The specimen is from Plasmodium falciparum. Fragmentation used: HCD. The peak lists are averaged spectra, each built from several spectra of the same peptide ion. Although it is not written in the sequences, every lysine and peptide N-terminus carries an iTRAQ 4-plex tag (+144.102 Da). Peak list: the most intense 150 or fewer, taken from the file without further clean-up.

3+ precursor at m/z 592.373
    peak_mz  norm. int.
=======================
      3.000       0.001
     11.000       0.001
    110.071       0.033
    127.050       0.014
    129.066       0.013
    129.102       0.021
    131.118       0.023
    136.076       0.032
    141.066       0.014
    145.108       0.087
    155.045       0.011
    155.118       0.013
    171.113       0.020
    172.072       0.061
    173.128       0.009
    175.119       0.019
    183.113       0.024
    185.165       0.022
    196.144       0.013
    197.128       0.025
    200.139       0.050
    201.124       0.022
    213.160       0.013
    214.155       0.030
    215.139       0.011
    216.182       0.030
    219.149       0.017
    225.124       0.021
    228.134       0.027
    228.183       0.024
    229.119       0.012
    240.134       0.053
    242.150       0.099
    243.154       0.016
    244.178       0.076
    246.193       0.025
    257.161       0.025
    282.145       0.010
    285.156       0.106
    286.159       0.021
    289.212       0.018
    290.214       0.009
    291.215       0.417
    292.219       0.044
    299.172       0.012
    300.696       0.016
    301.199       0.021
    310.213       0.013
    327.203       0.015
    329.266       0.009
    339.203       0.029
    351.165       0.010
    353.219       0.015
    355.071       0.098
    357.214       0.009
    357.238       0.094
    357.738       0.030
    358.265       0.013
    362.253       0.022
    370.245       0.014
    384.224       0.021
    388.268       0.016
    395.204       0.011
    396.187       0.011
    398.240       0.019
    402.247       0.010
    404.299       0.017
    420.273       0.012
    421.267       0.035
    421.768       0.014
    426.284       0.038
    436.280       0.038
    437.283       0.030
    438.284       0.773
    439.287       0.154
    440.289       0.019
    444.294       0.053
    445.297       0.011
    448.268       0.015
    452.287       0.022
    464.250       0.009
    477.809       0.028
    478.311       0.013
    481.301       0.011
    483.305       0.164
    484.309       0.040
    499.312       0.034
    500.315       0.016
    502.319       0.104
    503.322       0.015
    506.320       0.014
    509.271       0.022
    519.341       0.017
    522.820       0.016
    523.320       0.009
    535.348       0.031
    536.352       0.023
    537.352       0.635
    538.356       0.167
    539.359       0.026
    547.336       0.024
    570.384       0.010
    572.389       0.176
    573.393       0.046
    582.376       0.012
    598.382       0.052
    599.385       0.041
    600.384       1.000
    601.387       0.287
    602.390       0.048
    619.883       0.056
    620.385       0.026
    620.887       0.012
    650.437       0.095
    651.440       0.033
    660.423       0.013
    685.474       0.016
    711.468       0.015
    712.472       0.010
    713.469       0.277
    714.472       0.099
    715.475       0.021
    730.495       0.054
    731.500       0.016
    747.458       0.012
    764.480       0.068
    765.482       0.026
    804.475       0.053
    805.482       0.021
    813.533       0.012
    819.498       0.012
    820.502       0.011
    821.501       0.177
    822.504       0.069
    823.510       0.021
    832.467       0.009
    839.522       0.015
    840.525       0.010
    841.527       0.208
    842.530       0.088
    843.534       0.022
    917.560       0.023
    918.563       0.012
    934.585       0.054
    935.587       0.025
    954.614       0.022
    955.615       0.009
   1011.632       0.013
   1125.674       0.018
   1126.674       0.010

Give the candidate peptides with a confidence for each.
VISGVLQLGNIVFK (99%)

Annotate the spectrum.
{"145.108": "tag ion", "171.113": "int(LG)", "172.072": "int(GN)", "173.128": "int(IS-CO)", "183.113": "int(IS-H2O)", "185.165": "int(VL-CO)", "200.139": "int(NI-CO)", "201.124": "int(IS)", "213.160": "int(VL)", "214.155": "int(LQ-CO)", "216.182": "a1", "228.134": "int(NI)", "242.150": "int(LQ)", "243.154": "int(LQ) 13C", "244.178": "b1", "285.156": "int(LGN)", "286.159": "int(LGN) 13C", "291.215": "y1", "292.219": "y1 13C", "299.172": "int(QLG)", "327.203": "int(NIV)", "329.266": "a2", "357.214": "int(ISGV)", "384.224": "int(GNIV)", "398.240": "int(GVLQ)", "420.273": "y2-H2O", "426.284": "b3-H2O", "438.284": "y2", "439.287": "y2 13C", "440.289": "y2 13C2", "444.294": "b3", "445.297": "b3 13C", "483.305": "b4-H2O", "484.309": "b4-H2O 13C", "519.341": "y3-H2O", "537.352": "y3", "538.356": "y3 13C", "539.359": "y3 13C2", "572.389": "a5", "573.393": "a5 13C", "582.376": "b5-H2O", "600.384": "b5", "601.387": "b5 13C", "602.390": "b5 13C2", "650.437": "y4", "651.440": "y4 13C", "685.474": "a6", "713.469": "b6", "714.472": "b6 13C", "715.475": "b6 13C2", "747.458": "y5-NH3", "764.480": "y5", "765.482": "y5 13C", "804.475": "y6-NH3", "805.482": "y6-NH3 13C", "813.533": "a7", "821.501": "y6", "822.504": "y6 13C", "823.510": "y6 13C2", "841.527": "b7", "842.530": "b7 13C", "843.534": "b7 13C2", "917.560": "y7-NH3", "918.563": "y7-NH3 13C", "934.585": "y7", "935.587": "y7 13C", "954.614": "b8", "955.615": "b8 13C", "1011.632": "b9", "1125.674": "b10", "1126.674": "b10 13C"}

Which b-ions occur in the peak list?
b1, b3, b5, b6, b7, b8, b9 and b10.

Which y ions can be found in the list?
y1, y2, y3, y4, y5, y6 and y7.